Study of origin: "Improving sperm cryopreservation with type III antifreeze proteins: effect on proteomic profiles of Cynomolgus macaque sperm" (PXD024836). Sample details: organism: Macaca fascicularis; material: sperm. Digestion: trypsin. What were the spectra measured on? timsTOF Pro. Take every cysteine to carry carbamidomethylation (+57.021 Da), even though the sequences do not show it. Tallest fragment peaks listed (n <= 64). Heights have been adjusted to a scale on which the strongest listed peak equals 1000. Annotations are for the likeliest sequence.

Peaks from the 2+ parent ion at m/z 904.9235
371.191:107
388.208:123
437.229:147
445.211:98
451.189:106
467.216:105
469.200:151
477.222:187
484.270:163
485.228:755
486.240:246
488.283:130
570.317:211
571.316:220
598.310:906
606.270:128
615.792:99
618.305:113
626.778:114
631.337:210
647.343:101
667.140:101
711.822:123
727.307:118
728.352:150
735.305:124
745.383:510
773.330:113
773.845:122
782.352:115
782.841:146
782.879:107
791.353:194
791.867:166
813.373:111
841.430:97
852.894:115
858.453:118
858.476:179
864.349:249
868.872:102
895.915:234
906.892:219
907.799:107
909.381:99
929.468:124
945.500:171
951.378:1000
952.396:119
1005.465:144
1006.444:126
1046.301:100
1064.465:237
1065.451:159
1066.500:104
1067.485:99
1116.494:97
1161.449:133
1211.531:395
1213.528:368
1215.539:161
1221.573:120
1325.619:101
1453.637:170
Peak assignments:
477.222 → y(4)
606.270 → y(5) +E
735.305 → y(6) +E
864.349 → y(7) +E
951.378 → y(8) +S
1064.465 → y(9) +L
1211.531 → y(10) +F
1453.637 → y(12) +EI
791.353 → y(13)^2 +Q
485.228 → b(4)
598.310 → b(5) +I
745.383 → b(6) +F
858.476 → b(7) +L
945.500 → b(8) +S
782.352 → y(13)-H2O^2
782.841 → y(13)-NH3^2
467.216 → b(4)-H2O
728.352 → b(6)-NH3
841.430 → b(7)-NH3
570.317 → a(5)
895.915 → precursor-H2O^2
371.191 → LQE internal
484.270 → LQEI internal
Match: NLQEIFLSEEENESK
Match confidence: firm
Error: -8.4 ppm
Matched intensity: 54%
Stretches of unproven order: N1-L2, N12-K15